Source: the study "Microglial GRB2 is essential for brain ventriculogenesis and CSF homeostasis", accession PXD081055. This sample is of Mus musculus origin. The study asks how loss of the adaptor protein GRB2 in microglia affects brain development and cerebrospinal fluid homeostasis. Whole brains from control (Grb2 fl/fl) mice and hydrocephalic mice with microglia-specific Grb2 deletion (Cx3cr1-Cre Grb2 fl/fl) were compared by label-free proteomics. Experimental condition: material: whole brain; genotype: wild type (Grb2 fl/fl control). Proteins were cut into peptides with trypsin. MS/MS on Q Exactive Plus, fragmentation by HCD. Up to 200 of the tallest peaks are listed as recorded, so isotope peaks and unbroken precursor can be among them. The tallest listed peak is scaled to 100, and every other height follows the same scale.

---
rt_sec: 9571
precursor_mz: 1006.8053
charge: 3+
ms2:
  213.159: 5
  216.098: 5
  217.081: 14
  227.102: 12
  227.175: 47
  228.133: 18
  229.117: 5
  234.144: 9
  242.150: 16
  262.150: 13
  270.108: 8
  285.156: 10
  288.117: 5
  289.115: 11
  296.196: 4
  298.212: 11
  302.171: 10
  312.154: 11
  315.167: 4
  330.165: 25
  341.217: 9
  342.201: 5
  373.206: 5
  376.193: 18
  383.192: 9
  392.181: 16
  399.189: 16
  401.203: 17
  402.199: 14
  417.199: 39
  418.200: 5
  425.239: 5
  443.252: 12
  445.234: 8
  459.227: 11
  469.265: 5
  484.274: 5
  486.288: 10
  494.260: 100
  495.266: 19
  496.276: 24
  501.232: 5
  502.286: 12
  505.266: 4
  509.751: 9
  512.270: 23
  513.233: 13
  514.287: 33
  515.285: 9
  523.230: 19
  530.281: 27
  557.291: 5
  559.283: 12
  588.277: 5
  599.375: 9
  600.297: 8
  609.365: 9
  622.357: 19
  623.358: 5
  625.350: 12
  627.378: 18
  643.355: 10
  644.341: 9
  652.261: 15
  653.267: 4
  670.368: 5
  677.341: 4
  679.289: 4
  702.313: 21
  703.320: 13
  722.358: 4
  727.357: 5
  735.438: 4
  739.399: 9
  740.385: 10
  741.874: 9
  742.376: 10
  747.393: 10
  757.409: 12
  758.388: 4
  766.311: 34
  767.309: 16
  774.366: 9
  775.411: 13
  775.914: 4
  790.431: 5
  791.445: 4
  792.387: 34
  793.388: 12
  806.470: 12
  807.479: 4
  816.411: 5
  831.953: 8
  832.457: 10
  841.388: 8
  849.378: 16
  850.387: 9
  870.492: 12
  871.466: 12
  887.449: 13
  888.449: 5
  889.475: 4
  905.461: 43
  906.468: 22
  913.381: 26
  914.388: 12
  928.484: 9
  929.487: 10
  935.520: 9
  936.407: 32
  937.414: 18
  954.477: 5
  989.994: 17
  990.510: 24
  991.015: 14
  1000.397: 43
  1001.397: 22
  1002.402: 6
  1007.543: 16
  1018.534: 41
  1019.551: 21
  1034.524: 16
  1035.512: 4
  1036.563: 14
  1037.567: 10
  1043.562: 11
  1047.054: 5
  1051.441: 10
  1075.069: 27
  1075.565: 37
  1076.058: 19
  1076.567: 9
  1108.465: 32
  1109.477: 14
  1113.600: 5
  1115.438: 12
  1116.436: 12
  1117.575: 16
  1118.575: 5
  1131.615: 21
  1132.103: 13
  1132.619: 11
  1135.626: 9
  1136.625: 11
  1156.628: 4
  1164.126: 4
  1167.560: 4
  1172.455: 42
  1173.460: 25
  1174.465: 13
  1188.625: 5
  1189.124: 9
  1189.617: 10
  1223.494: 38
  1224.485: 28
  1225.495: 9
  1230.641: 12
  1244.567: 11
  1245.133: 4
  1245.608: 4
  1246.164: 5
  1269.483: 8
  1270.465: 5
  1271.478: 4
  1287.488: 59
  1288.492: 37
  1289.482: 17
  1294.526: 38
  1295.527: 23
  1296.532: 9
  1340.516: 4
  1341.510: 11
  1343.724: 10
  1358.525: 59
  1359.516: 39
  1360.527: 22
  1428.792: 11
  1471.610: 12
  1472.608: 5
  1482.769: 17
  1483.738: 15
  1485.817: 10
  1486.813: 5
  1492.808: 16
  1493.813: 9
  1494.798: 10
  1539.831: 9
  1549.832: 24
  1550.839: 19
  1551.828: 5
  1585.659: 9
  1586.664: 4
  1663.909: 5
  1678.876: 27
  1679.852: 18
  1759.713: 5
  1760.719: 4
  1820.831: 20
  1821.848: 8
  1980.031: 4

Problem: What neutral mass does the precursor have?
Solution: Using (m/z − 1.00728) × 3, the mass is 3017.394 Da.

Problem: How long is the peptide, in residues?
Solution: 27 residues long.

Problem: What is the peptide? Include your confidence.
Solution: LLASEIYDILQSSNLADGDSFNEM(ox)NSR (secure)

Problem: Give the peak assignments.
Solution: y2 = 262.150; y3 = 376.193; y4 = 523.230; y6 = 766.311; y7 = 913.381; y9 = 1115.438; y10 = 1172.455; y11 = 1287.488; y12 = 1358.525; y13 = 1471.610; y14 = 1585.659; y16 = 1759.713; b2 = 227.175; b3 = 298.212; b5 = 514.287; b7 = 790.431; b8 = 905.461; b9 = 1018.534; b10 = 1131.615; y4-CH4SO = 459.227; y6-CH4SO = 702.313; y7-CH4SO = 849.378; y9-CH4SO = 1051.441; y10-CH4SO = 1108.465; y11-CH4SO = 1223.494; y11-H2O = 1269.483; y11-NH3 = 1270.465; y12-CH4SO = 1294.526; y12-H2O = 1340.516; y12-NH3 = 1341.510; b5-H2O = 496.276; b6-H2O = 609.365; b8-H2O = 887.449; a5 = 486.288; int(ASE-H2O) = 270.108; int(ASE) = 288.117; int(SSN) = 289.115; int(SEI-H2O) = 312.154; int(SNL) = 315.167; int(SEI) = 330.165; int(DIL) = 342.201; int(IYD) = 392.181; int(LASE) = 401.203; int(SSNL) = 402.199; int(IYDI) = 505.266; y6-CH4SO isotope = 703.320; y6 isotope = 767.309; y7-CH4SO isotope = 850.387; b8-H2O isotope = 888.449; b8 isotope = 906.468; y7 isotope = 914.388; y10-CH4SO isotope = 1109.477; y9 isotope = 1116.436; b10 isotope = 1132.619; y10 isotope = 1173.460; y10 2nd isotope = 1174.465; y11-NH3 isotope = 1271.478; y11 isotope = 1288.492; y12-CH4SO isotope = 1295.527; y12-CH4SO 2nd isotope = 1296.532; y13 isotope = 1472.608; y14 isotope = 1586.664; y16 isotope = 1760.719

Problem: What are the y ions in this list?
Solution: y2, y3, y4, y6, y7, y9, y10, y11, y12, y13, y14 and y16.

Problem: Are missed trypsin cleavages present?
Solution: Zero.

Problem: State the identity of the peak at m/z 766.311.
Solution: m/z 766.311 is labelled y6, which refers to the last 6 residues (NEMNSR), charge 1+.

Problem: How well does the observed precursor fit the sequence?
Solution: The calculated m/z comes out at 1006.8047, for an error of +0.5 ppm.